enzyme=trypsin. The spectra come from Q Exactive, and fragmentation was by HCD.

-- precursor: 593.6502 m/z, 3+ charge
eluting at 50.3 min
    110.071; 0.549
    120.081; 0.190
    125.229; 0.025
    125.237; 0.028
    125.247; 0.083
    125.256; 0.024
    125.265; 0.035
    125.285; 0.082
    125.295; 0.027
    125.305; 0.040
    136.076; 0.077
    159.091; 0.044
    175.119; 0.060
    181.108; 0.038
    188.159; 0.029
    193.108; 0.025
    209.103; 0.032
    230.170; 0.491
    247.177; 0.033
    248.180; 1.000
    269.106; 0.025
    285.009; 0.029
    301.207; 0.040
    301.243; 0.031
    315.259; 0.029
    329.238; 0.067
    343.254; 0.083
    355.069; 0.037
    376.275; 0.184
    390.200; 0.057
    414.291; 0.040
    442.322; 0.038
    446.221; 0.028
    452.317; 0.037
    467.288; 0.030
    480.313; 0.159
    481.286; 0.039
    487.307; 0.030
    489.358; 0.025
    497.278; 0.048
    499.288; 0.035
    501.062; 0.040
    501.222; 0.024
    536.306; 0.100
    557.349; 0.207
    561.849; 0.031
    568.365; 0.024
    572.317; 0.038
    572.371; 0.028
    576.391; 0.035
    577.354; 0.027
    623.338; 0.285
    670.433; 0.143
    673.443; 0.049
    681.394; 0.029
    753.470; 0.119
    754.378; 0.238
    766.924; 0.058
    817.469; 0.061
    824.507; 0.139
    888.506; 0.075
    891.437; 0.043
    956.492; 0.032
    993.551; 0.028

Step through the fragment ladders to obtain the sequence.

The neutral mass is 1777.929 Da for the 3+ precursor at m/z 593.6502.

The y series goes from the C-terminus, and its starting value is water plus a proton (19.018):
y1 376.275: +357.257 = K(+229.16)
y2 536.306: +160.031 = C(+57.02)
y3 623.338: +87.032 = S
y4 754.378: +131.040 = M
y5 891.437: +137.059 = H
Whole peptide (MH+) minus the last y ion: 887.50 = a gap of unknown composition

b series | from N-terminus | start H+ (1.007):
b1 329.238: +328.231 = V with the terminal +229.16
b2 442.322: +113.084 = L/I
b3 557.349: +115.027 = D
b4 670.433: +113.084 = L/I
b5 817.469: +147.036 = M(+15.99)
b6 888.506: +71.037 = A

We match the spectrum to (+229.16)-VIDLM(+15.99)AHMSC(+57.02)K(+229.16), calculated mass 1777.929 Da. The mass differences alone cannot distinguish L from I.

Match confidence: 0.99
Fragment ions: 110.071 -> H immonium, 230.170 -> whole tag, 301.243 -> a1, 329.238 -> b1, 376.275 -> y1, 442.322 -> b2, 446.221 -> y5²⁺, 536.306 -> y2, 557.349 -> b3, 572.317 -> precursor-CH4SO³⁺, 623.338 -> y3, 670.433 -> b4, 753.470 -> b5-CH4SO, 754.378 -> y4, 817.469 -> b5, 824.507 -> b6-CH4SO, 888.506 -> b6, 891.437 -> y5